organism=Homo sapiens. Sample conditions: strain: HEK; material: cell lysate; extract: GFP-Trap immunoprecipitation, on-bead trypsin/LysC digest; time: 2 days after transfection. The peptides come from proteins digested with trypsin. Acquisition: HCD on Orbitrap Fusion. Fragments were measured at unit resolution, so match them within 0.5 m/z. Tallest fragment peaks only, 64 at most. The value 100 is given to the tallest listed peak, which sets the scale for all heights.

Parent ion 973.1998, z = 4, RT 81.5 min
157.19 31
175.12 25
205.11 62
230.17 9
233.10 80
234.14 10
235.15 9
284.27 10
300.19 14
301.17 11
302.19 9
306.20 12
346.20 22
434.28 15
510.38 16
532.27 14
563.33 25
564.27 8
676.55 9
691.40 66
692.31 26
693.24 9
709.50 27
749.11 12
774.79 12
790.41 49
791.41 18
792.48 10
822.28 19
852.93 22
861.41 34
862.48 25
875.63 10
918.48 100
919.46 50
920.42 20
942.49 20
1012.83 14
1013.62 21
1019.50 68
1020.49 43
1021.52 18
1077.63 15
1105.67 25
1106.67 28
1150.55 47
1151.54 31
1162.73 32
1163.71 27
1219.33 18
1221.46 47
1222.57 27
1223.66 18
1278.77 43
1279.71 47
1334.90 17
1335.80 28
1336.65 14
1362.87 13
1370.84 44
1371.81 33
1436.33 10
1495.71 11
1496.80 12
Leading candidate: TMIGEPMNFVHLTHIGSGEM(ox)GAGDGLAMTGAVQEQMR (likely, 70%); alternatively TMIGEPM(ox)NFVHLTHIGSGEMGAGDGLAMTGAVQEQMR (unlikely, 25%)
Species: Homo sapiens
Annotation (first sequence): 157.19: y(1)-H2O, 175.12: y(1), 205.11: a(2), 233.10: b(2), 306.20: y(2), 346.20: b(3), 434.28: y(3), 510.38: y(9)++, 532.27: b(5), 563.33: y(4), 564.27: y(4) iso1, 691.40: y(5), 692.31: y(5) iso1, 790.41: y(6), 791.41: y(6) iso1, 861.41: y(7), 918.48: y(8), 919.46: y(8) iso1, 1012.83: y(20)++, 1019.50: y(9), 1020.49: y(9) iso1, 1150.55: y(10), 1151.54: y(10) iso1, 1221.46: y(11), 1222.57: y(11) iso1, 1278.77: b(25)++, 1370.84: b(27)++, 1436.33: b(28)++